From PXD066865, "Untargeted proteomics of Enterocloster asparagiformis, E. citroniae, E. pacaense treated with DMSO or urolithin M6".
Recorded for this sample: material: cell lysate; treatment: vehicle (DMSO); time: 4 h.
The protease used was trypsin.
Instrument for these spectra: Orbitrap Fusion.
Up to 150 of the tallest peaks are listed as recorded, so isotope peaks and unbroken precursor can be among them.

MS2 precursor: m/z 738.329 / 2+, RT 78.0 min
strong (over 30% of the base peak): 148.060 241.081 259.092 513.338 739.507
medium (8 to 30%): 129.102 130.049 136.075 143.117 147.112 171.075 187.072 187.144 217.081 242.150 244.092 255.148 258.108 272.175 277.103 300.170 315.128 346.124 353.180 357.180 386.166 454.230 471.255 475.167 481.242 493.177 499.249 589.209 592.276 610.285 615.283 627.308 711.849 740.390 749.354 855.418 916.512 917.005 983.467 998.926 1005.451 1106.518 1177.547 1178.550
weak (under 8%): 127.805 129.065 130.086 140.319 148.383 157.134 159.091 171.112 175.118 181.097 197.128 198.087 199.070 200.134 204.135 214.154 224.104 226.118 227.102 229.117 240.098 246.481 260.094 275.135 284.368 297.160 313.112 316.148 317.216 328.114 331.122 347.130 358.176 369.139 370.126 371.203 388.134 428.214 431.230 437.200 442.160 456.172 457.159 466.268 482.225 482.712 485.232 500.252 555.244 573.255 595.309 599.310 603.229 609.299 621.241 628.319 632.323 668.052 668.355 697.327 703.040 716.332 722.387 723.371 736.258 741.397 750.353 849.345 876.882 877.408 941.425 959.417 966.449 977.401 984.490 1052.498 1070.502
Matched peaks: b2 129.065, y1-H2O 130.049, y1 148.060, GE internal 187.072, SE-H2O internal 199.070, QL-CO internal 214.154, SE internal 217.081, LD internal 229.117, b3-H2O 240.098, QL internal 242.150, DQ internal 244.092, b3 258.108, y2-H2O 259.092, y2-H2O iso1 260.094, y2 277.103, DQS-H2O internal 313.112, GEQ internal 315.128, SEE-H2O internal 328.114, DQS internal 331.122, SEE internal 346.124, SEE internal iso1 347.130, b4-NH3 369.139, b4 386.166, y3-H2O 388.134, GEQL internal 428.214, a5 471.255, y4-H2O 475.167, b5-H2O 481.242, b5-NH3 482.225, QLDQ internal 485.232, y4 493.177, b5 499.249, b5 iso1 500.252, a6 599.310, y5-H2O 603.229, b6-H2O 609.299, b6-NH3 610.285, y5 621.241, b6 627.308, b7-H2O 722.387, b7-NH3 723.371, y6 736.258, b7 740.390, b7 iso1 741.397, y7 849.345, b8 855.418, b9-NH3 966.449, y8 977.401, b9 983.467, b10-H2O 1052.498, b10 1070.502
Call: AGEQLQLDQSEEE
Conf.: 0.99
Molecular formula: C59H94N16O28; Theoretical neutral mass: 1474.6423 Da; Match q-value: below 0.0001; Organism: [Clostridium] asparagiforme; Neutral mass: 1474.643 Da